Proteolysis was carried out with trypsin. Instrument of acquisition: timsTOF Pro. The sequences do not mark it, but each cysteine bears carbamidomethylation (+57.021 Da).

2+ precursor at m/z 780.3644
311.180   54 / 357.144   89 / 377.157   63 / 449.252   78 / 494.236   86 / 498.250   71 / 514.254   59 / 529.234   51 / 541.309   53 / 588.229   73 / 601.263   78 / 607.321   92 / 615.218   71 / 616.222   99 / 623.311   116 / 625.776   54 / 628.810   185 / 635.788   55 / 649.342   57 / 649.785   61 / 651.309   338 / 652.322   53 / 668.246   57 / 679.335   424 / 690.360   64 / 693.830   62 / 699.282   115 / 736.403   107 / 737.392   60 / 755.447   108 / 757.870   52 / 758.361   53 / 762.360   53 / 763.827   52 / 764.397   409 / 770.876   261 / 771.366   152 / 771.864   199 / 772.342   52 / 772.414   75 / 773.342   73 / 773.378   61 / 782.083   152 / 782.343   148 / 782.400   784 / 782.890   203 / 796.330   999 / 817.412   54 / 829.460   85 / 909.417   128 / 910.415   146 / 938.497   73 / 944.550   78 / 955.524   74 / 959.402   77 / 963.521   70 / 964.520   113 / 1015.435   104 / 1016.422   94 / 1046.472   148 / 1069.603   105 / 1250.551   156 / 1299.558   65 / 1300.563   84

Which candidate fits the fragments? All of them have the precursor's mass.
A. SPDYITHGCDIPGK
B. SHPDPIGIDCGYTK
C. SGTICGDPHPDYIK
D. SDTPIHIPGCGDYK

Answer: D
Matched fragment ions of the b and y series: 0 for A, 1 for B, 2 for C and 11 for D.

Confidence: 0.99
Peak annotations:
796.330,y7
679.335,y12++
764.397,b7
651.309,b6
771.864,p-H2O++ isotope
628.810,y11++
1250.551,b12
771.366,p-H2O++
1046.472,y9
910.415,y8 isotope
909.417,y8
699.282,y6
736.403,a7
449.252,int(TPIH)
514.254,b5
625.776,b12++